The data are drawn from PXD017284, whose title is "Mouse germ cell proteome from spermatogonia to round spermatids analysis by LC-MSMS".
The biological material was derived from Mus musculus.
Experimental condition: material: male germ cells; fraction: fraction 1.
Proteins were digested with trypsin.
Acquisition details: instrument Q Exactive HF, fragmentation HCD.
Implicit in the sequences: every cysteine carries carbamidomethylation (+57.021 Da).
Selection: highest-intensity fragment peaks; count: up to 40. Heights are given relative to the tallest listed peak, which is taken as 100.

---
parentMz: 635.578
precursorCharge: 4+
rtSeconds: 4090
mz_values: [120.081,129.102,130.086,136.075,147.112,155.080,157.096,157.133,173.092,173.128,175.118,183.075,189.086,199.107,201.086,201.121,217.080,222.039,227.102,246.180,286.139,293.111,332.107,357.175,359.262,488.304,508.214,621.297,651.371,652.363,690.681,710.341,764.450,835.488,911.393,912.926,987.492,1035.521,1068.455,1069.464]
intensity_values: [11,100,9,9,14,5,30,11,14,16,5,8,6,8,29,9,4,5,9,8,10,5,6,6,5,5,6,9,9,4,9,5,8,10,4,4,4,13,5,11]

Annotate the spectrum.
129.102 (a2), 130.086 (y1-17), 136.075 (imm Y), 147.112 (y1), 157.096 (b2), 173.092 (internal EA-28), 183.075 (internal EA-18), 199.107 (internal PE-28), 201.086 (internal EA), 227.102 (internal PE), 246.180 (y2), 286.139 (b3), 293.111 (internal YE), 357.175 (b4), 359.262 (y3), 488.304 (y4), 508.214 (internal PEGSH), 621.297 (internal PEGSHI), 651.371 (y5), 690.681 (y18^3), 764.450 (y6), 835.488 (y7), 1035.521 (y18^2)

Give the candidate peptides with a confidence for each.
GVEAIPEGSHIKDNEQALYELVK
Estimated probability: 99%
Also possible: n/a

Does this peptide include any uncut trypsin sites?
1 in total, after K12.